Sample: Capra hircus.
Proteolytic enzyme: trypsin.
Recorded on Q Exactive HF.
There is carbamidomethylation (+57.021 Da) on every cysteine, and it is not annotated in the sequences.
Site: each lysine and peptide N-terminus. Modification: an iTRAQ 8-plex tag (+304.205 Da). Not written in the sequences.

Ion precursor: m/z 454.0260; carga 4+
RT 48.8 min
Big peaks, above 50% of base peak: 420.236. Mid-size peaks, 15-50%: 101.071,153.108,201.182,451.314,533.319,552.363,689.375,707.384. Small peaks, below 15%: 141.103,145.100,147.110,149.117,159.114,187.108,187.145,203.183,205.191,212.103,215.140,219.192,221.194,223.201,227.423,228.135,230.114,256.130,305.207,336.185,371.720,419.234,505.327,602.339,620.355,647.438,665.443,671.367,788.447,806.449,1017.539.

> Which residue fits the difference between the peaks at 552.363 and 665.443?
The residue matching the gap of 113.080 is leucine or isoleucine (L/I), residue mass 113.084.

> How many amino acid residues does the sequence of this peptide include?
Residue count: 11.

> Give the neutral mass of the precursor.
The calculation (m/z − 1.00728) × 4 returns 1812.075 Da.

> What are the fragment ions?
y1 +K at 451.314, y2 +T at 552.363, y3 +L at 665.443, b1 +D at 420.236, b2 +L at 533.319, b3 +S at 620.355, b4 +S at 707.384, b5 +V at 806.449, y3-H2O at 647.438, b3-H2O at 602.339, b4-H2O at 689.375, b7-H2O at 1017.539, a2 at 505.327, internal-SV at 187.108, imm Q at 101.071, intact tag at 305.207

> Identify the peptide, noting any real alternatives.
DLSSVQTLLTK - 99%

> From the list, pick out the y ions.
y1, y2 and y3.

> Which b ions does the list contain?
b1, b2, b3, b4 and b5.

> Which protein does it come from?
Spectrin alpha chain, non-erythrocytic 1 (A0A8C2SGB4), residues 2012 to 2022 (not unique: other genes encoding it, 4).

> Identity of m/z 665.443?
Peak at m/z 665.443, assigned y3: the last 3 residues (LTK), charge 1+.